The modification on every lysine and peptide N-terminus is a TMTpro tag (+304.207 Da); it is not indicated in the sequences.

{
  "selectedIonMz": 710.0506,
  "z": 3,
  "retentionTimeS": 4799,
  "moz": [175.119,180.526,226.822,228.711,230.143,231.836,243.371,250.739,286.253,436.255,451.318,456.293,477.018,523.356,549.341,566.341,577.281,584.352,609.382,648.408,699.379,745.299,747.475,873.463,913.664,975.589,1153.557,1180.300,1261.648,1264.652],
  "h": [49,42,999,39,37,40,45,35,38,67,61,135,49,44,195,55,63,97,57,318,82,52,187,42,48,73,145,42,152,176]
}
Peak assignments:
175.119 y1 +R
456.293 y4 +PAL
584.352 y5 +Q
699.379 y6 +D
1153.557 y10
577.281 y10(2+)
436.255 b1 +M
549.341 b2 +L
648.408 b3 +V
747.475 b4 +V
975.589 b6 +ID
Possible peptides:
- MLVVIDPNQDDQPALR, probability 0.99
Elemental formula: C86[13C]7H155N23[15N]2O29S | Theoretical neutral mass: 2127.1319 Da | Error: -0.9 ppm | Precursor neutral mass: 2127.130 Da | Specificity: one end was not made by the enzyme | Stretches of unproven order: I5-D6, P7-D10, P13-L15

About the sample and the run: The proteins were cleaved with trypsin. The measurements were made on Orbitrap Fusion Lumos.